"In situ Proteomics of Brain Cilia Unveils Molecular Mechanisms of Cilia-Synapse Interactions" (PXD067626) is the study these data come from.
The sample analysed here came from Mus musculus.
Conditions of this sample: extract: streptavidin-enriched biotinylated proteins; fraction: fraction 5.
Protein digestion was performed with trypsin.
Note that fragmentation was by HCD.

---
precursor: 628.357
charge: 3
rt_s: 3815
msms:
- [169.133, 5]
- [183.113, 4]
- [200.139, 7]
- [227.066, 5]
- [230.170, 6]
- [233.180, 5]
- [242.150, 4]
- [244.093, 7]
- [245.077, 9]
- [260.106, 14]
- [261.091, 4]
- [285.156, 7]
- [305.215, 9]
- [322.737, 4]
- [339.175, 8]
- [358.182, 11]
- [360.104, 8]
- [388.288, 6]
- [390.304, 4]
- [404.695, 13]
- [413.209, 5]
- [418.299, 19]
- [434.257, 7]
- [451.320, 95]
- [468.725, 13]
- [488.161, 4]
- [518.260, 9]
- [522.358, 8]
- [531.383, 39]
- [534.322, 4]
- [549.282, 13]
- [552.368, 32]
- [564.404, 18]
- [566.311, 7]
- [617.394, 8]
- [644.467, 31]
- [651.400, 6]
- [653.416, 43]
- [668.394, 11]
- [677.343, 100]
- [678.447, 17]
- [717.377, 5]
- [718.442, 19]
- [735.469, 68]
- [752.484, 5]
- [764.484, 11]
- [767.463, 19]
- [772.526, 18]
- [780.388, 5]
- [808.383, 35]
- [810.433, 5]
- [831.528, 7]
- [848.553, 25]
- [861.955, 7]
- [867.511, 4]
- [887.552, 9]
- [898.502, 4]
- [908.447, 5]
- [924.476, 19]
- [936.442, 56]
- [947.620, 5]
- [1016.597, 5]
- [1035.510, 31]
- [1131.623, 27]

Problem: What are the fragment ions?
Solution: 451.320 -> y1 +K[TMTpro], 564.404 -> y2 +L, 678.447 -> y3 +N, 735.469 -> y4 +G, 848.553 -> y5 +I, 947.620 -> y6 +V, 434.257 -> b1 +[TMTpro]-E, 549.282 -> b2 +D, 677.343 -> b3 +Q, 808.383 -> b4 +M, 936.442 -> b5 +Q, 1035.510 -> b6 +V, 718.442 -> y4-NH3, 831.528 -> y5-NH3, 780.388 -> a4, 908.447 -> a5, 244.093 -> int. DQ, 260.106 -> int. QM, 285.156 -> int. IGN, 305.215 -> tag ion

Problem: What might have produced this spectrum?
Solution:
1. [TMTpro]-EDQMQVIGNLK[TMTpro] (high)
Likely co-fragmented peptide: [TMTpro]-IILQDEDVTTK[TMTpro] (3+), giving 531.383 -> b2, 552.368 -> y2, 644.467 -> b3, 653.416 -> y3, 752.484 -> y4, 772.526 -> b4, 867.511 -> y5, 887.552 -> b5, 1016.597 -> b6, 1131.623 -> b7